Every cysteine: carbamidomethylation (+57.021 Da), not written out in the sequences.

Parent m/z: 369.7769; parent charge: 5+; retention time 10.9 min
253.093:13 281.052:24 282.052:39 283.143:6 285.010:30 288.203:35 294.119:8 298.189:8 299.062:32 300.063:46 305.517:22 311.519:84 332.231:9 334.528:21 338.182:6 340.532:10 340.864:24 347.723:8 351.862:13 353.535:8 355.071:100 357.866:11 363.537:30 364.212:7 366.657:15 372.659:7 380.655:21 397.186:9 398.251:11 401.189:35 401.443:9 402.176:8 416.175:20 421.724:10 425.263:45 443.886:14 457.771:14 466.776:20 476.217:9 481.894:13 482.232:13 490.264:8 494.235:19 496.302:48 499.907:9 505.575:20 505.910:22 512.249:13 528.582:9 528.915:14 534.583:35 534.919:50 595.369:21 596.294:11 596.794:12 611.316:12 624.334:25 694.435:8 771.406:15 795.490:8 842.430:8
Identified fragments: 332.231 [y3 +GKK], 624.334 [y5 +YE], 771.406 [y6 +F], 842.430 [y7 +A], 421.724 [y7++], 596.294 [y10++ +PDH], 481.894 [y12+++ +DH], 505.575 [y13+++ +A], 534.583 [y14+++ +S], 482.232 [y12+++ iso1], 505.910 [y13+++ iso1], 534.919 [y14+++ iso1], 596.794 [y10++ iso1]
Call: GSVSADHPDHAFYEGKK, 90%
Modified residues: none
Error: -0.4 ppm
Protein match: Acyl-CoA dehydrogenase (MXAN_4671, Q1D3D6)
Organism: Myxococcus xanthus

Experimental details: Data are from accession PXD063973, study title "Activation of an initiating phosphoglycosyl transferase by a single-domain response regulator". The biological material was derived from Myxococcus xanthus DK 1622. Recorded for this sample: strain: DK1622 background; material: cells. The proteins had been digested by trypsin. The instrument in this experiment was Orbitrap Exploris 480; ions were fragmented by HCD.